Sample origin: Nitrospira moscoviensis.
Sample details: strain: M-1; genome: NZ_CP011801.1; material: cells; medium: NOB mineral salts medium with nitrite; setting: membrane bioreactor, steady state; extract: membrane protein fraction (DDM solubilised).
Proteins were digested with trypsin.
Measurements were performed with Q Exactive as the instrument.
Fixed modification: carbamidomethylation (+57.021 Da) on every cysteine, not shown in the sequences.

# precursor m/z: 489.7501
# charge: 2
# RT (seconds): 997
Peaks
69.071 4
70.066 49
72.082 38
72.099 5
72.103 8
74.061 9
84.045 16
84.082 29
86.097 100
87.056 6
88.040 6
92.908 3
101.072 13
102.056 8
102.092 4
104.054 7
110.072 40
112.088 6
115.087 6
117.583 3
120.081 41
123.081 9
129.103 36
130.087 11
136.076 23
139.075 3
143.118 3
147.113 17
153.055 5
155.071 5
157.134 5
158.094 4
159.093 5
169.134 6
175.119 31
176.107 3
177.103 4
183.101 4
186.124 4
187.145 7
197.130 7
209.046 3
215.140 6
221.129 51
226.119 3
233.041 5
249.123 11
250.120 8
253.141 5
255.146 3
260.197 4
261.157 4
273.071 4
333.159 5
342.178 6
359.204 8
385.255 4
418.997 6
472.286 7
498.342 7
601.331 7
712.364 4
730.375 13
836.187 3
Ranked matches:
1. TFEELPSR: secure
Mods: none | Chemical formula: C43H67N11O15 | Mass error: +3.9 ppm | Backbone bonds with an ion: 5 of 7 | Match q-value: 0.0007 | From protein: Anthranilate synthase component 1 (trpE, A0A0K2GCN8) | Protein positions: 136-143 | Residues the ladder does not order: T1-F2, P6-S7
Labelled peaks: 70.066 = imm P, 74.061 = a1, 84.045 = imm E-H2O, 86.097 = imm L/I, 102.056 = imm E, 112.088 = imm R-NH3, 120.081 = imm F, 158.094 = y1-NH3, 175.119 = y1, 221.129 = a2, 249.123 = b2, 342.178 = y3-NH3, 359.204 = y3, 472.286 = y4, 601.331 = y5, 712.364 = y6-H2O, 730.375 = y6